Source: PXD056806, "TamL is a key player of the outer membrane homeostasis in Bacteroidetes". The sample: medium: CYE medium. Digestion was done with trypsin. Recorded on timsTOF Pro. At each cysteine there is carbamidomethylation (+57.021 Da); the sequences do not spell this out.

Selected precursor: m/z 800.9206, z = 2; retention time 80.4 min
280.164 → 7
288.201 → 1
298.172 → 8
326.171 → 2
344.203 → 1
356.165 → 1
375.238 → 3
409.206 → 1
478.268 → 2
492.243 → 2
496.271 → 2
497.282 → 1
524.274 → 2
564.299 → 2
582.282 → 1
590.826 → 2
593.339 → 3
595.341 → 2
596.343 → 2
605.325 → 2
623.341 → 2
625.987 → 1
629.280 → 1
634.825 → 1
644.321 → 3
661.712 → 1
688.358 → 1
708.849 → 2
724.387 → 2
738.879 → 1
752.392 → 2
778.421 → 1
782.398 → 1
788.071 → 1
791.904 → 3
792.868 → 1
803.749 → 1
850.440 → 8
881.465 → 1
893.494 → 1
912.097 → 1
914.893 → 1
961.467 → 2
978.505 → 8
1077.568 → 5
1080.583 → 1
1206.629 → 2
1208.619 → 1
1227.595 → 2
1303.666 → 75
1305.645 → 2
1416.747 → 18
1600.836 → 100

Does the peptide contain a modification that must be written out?
No, there is none to report.

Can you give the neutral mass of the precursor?
In daltons, 1599.827, from (m/z − 1.00728) × 2.

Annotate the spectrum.
mz,ion
288.201,y2
375.238,y3
593.339,y5
850.440,y7
978.505,y8
1077.568,y9
1206.629,y10
1303.666,y11
1416.747,y12
752.392,y13++
298.172,b3
524.274,b5
623.341,b6
961.467,y8-NH3
280.164,b3-H2O
605.325,b6-H2O
595.341,a6
791.904,p-H2O++
1600.836,p
326.171,PEV internal

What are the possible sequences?
#1 PSIPEVQQEFASLR (confidence 0.99)